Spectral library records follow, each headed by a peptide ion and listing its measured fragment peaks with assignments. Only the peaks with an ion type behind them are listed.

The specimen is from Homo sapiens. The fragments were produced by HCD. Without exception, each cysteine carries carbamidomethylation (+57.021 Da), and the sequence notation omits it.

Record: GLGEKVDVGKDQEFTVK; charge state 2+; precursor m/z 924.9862
120.081 18 imm. F
129.102 100 y1-H2O
143.118 19 a2
147.112 19 y1
171.112 27 b2
187.071 21 int GE
228.133 23 b3
246.181 19 y2
315.164 15 int GEK
347.227 25 y3
357.175 33 b4
494.297 16 y4
566.329 17 b6-H2O
584.334 36 b6
699.367 47 b7
746.898 20 y13²⁺
751.398 18 y6
793.395 17 b15-H2O²⁺
798.434 32 b8
839.944 18 y15²⁺
842.931 17 b16-H2O²⁺
851.935 17 b16²⁺
915.980 23 precursor-H2O²⁺
916.477 34 precursor-NH3²⁺
1051.543 59 y9
1150.599 32 y10
1265.627 57 y11
1355.668 16 b13
1364.697 43 y12
Chance of being right: 99%

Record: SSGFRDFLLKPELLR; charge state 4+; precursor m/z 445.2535
102.055 19 imm. E
120.080 23 imm. F
147.076 34 a2
175.070 13 b2
175.118 12 y1
314.193 29 y5²⁺
340.185 6 int PEL
378.243 4 y6²⁺
401.284 14 y3
530.328 12 y4
535.314 6 y13³⁺
627.379 100 y5
755.476 9 y6
868.555 4 y7
Chance of being right: 99%

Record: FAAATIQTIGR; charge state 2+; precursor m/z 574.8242
84.045 11 imm. Q-NH3
86.097 94 imm. L/I
101.071 16 imm. Q
120.081 100 imm. F
175.119 30 y1
191.118 52 a2
219.113 69 b2
232.140 8 y2
290.150 36 b3
446.275 12 y4
557.313 15 b6-H2O
687.414 29 y6
788.462 50 y7
859.499 38 y8
930.537 53 y9
1001.580 13 y10
Chance of being right: 99%